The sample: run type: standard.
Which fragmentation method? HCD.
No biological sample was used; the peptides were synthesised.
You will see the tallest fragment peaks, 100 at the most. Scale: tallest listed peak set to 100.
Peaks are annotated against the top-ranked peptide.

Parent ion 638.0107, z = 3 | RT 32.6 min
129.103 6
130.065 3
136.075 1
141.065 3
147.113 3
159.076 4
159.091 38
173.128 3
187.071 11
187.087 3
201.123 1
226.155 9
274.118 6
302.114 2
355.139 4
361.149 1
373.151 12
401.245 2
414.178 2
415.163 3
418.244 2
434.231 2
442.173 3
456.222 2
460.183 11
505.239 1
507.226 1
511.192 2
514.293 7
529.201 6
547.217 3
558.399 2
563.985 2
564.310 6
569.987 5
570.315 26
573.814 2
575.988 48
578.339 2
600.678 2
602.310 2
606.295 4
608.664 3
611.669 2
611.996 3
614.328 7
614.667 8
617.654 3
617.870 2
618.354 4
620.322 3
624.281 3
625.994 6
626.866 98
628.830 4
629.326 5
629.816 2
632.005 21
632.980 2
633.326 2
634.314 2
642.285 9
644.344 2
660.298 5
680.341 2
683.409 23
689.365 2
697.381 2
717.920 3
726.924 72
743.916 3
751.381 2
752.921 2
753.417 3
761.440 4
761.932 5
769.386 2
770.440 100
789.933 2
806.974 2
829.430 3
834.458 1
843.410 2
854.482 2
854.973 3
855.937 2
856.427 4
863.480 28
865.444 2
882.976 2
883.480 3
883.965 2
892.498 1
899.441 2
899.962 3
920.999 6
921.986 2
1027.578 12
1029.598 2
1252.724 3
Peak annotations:
147.113  y1
558.399  y5
401.245  y7(2+)
1027.578  y9
514.293  y9(2+)
578.339  y10(2+)
1252.724  y11
626.866  y11(2+)
683.409  y12(2+)
726.924  y13(2+)
770.440  y14(2+)
863.480  y15(2+)
575.988  y15(3+)
920.999  y16(2+)
614.328  y16(3+)
187.071  b2
373.151  b3
460.183  b4
547.217  b5
660.298  b6
129.103  y1-H2O
618.354  y11-NH3(2+)
717.920  y13-H2O(2+)
761.440  y14-H2O(2+)
761.932  y14-NH3(2+)
854.482  y15-H2O(2+)
854.973  y15-NH3(2+)
355.139  b3-H2O
442.173  b4-H2O
529.201  b5-H2O
642.285  b6-H2O
159.076  a2
632.005  prec-H2O(3+)
173.128  internal SI-CO
201.123  internal SI
226.155  internal PK
274.118  internal WS
302.114  internal DW
361.149  internal WSS
159.091  Imm-W
614.667  y16(3+) iso1
Peptide: ADWSSIPKPENEGKLIK 99%
Molecular formula: C86H138N22O27
Monoisotopic mass: 1911.0102 Da
Matched intensity: 78%